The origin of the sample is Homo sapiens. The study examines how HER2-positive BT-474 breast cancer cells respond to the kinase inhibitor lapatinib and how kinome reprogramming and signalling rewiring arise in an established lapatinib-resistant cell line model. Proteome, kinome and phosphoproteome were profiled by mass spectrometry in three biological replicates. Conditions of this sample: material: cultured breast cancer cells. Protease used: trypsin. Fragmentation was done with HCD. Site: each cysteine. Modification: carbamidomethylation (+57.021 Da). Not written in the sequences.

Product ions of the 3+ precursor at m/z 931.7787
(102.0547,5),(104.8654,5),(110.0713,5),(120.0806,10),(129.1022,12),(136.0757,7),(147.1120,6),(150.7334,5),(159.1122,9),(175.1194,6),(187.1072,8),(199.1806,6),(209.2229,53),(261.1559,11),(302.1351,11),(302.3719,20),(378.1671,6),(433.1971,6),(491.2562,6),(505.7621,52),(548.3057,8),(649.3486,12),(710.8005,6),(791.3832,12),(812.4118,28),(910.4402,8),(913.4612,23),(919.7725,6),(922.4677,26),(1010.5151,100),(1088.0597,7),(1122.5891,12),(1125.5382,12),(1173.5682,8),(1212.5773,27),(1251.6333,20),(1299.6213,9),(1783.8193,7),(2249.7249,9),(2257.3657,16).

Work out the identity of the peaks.
imm(E) (102.0547); imm(F) (120.0806); y1-H2O (129.1022); imm(Y) (136.0757); y1 (147.1120); a2 (159.1122); b2 (187.1072); y3 (261.1559); b3 (302.1351); y10++ (505.7621); y6 (548.3057); y7 (649.3486); b14++ (791.3832); y8 (812.4118); y9 (913.4612); y10 (1010.5151); b10 (1122.5891); y11 (1125.5382); y12 (1212.5773); b11 (1251.6333); y13 (1299.6213); b16 (1783.8193)

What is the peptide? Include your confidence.
VSDFGLSRFLEENSSDPTYTSSLGGK, probability 0.99

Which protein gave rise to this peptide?
Ephrin type-B receptor 4 (EPHB4, P54760), residues 756 to 781.